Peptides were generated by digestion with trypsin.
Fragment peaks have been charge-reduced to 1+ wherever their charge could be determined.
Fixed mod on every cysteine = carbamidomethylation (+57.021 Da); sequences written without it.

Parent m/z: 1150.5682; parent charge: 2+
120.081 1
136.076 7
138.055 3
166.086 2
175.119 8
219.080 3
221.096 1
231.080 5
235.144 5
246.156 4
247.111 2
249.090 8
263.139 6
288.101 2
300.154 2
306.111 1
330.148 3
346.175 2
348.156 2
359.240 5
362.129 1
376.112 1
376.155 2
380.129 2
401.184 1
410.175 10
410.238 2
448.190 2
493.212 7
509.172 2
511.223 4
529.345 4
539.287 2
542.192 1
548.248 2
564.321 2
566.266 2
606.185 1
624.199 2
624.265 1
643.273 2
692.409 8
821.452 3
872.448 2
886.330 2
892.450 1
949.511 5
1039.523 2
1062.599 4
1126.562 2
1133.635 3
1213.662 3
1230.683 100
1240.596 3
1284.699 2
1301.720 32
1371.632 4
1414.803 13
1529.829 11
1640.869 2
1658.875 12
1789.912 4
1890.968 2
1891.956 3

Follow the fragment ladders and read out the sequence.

Precursor (2+) at m/z 1150.5682: neutral mass 2299.122 Da.

y ions read from the C-terminal end; the starting point is water plus a proton (19.018):
y1 175.119: +156.101 = R
y2 246.156: +71.037 = A
y3 359.240: +113.084 = L/I
y5 529.345: +170.105 = a gap consistent with A + V, or G + L/I
y6 692.409: +163.064 = Y
y7 821.452: +129.043 = E
y8 949.511: +128.059 = Q
y9 1062.599: +113.088 = L/I
y10 1133.635: +71.036 = A
y11 1230.683: +97.048 = P
y12 1301.720: +71.037 = A
y13 1414.803: +113.083 = L/I
y14 1529.829: +115.026 = D
y15 1658.875: +129.046 = E
y16 1789.912: +131.037 = M
y17 1890.968: +101.056 = T
Gap between the last y ion and the whole peptide (MH+): 409.16 = a gap, not read here

With a proton (1.007) as the starting point, the b ladder from the N-terminus reads:
b2 263.139: +262.132 = a gap consistent with V + Y
b3 410.175: +147.036 = M(+15.99)
b4 511.223: +101.048 = T
b(n) 886.330: +375.107 = a gap, not read here

So far the sequence reads [262.132]M[Oxidation]TMEDLAPALQEY[170.105]LAR, with masses in place of the unread parts. Mass does not tell L from I, so L stands for either.

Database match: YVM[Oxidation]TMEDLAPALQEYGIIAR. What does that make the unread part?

YV accounts for the 262.132 gap (calc. 262.132).
GI accounts for the 170.105 gap (calc. 170.106).
Calculated mass 2299.123 Da; observed 2299.122 Da.

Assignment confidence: confident
Fragment matches:
| m/z | ion |
|---|---|
| 136.076 | Y immonium |
| 175.119 | y1 |
| 221.096 | internal M[Oxidation]T-CO |
| 231.080 | internal M[Oxidation]T-H2O |
| 235.144 | a2 |
| 246.156 | y2 |
| 247.111 | internal VM[Oxidation] |
| 249.090 | internal M[Oxidation]T |
| 263.139 | b2 |
| 300.154 | internal DLA |
| 330.148 | internal VM[Oxidation]T-H2O |
| 346.175 | b3-CH4SO |
| 348.156 | internal VM[Oxidation]T |
| 359.240 | y3 |
| 380.129 | internal M[Oxidation]TM |
| 410.175 | b3 |
| 410.238 | internal PALQ |
| 493.212 | b4-H2O |
| 509.172 | internal M[Oxidation]TME |
| 511.223 | b4 |
| 529.345 | y5 |
| 692.409 | y6 |
| 821.452 | y7 |
| 886.330 | b7 |
| 949.511 | y8 |
| 1062.599 | y9 |
| 1133.635 | y10 |
| 1213.662 | y11-NH3 |
| 1230.683 | y11 |
| 1284.699 | y12-NH3 |
| 1301.720 | y12 |
| 1414.803 | y13 |
| 1529.829 | y14 |
| 1640.869 | y15-H2O |
| 1658.875 | y15 |
| 1789.912 | y16 |
| 1890.968 | y17 |
| 1891.956 | y17 M+1 |